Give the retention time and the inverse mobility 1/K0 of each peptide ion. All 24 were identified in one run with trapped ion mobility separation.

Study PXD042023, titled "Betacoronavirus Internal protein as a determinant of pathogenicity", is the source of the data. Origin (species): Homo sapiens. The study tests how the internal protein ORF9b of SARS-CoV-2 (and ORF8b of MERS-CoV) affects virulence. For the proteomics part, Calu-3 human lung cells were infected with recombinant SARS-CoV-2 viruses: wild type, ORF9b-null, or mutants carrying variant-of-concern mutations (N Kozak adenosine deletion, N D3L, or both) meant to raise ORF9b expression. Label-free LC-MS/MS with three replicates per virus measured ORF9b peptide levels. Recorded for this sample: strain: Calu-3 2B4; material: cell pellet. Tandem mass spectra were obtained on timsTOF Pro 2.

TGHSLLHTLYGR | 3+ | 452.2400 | 21.8 min | 0.811
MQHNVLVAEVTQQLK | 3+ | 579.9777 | 36.5 min | 0.891
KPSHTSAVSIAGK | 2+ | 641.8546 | 7.9 min | 0.920
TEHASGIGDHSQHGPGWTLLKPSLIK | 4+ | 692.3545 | 32.5 min | 0.989
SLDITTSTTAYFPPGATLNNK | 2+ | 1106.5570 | 43.0 min | 1.231
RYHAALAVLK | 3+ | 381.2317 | 17.0 min | 0.778
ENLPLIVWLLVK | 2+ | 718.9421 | 58.0 min | 0.982
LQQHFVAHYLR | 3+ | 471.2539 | 20.4 min | 0.798
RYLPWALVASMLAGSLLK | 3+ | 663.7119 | 57.9 min | 0.872
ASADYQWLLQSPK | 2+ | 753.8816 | 40.5 min | 1.060
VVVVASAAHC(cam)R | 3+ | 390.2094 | 13.1 min | 0.747
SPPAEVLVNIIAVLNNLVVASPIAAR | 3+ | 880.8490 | 58.6 min | 1.085
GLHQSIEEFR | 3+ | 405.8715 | 21.1 min | 0.736
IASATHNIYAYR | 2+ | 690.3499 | 19.1 min | 0.985
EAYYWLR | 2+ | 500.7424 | 34.6 min | 0.825
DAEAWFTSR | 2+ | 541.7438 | 34.5 min | 0.860
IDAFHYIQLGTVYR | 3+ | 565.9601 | 43.3 min | 0.822
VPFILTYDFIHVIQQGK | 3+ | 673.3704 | 52.2 min | 0.921
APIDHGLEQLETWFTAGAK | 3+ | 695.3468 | 50.7 min | 0.922
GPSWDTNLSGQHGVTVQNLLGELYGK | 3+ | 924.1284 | 49.4 min | 1.020
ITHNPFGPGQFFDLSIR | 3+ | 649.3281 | 46.1 min | 0.858
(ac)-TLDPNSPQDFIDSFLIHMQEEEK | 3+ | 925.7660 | 46.8 min | 1.180
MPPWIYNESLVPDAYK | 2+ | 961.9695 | 47.6 min | 1.159
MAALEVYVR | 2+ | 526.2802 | 34.3 min | 0.886